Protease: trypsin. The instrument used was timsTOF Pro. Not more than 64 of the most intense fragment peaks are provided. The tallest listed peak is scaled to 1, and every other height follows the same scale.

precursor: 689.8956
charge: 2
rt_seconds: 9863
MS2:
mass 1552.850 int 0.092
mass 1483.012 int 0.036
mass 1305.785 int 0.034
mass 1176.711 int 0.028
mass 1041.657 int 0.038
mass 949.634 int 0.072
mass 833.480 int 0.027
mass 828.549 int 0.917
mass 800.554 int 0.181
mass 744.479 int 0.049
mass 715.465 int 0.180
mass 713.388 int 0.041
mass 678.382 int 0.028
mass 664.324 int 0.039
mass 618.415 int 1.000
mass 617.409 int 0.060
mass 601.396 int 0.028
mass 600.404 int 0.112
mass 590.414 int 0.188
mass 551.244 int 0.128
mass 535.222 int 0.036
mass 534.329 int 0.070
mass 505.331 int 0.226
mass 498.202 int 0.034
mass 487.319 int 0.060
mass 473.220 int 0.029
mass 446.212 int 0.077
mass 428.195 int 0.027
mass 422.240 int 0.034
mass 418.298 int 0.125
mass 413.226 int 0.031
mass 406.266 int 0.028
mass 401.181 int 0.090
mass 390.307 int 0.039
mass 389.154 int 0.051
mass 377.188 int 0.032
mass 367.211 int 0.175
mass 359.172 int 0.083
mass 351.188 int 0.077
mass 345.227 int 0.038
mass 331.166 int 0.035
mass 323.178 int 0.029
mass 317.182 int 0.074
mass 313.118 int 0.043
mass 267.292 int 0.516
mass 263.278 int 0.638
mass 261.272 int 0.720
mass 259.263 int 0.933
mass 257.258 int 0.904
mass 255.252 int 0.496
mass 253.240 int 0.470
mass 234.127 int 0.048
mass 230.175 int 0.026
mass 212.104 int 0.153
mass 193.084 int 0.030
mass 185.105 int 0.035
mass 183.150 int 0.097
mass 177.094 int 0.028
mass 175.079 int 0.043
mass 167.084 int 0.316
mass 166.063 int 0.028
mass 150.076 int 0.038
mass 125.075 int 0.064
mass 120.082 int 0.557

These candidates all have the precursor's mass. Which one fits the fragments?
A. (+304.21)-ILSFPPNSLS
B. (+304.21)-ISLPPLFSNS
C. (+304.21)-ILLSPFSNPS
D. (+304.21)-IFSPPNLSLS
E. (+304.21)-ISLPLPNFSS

Answer: E
Matches (b and y ions) = 2 for A, 5 for B, 4 for C, 1 for D and 8 for E.

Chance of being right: 98%
Interpreted peaks: Imm-F (120.082) | y2+ (193.084) | internal-PNF (359.172) | a1+ (390.307) | b1+ (418.298) | internal-PLPN (422.240) | b2-H2O+ (487.319) | b2+ (505.331) | y5+ (551.244) | a3+ (590.414) | b3-H2O+ (600.404) | b3+ (618.415) | y6+ (664.324) | b4+ (715.465) | a5+ (800.554) | b5+ (828.549)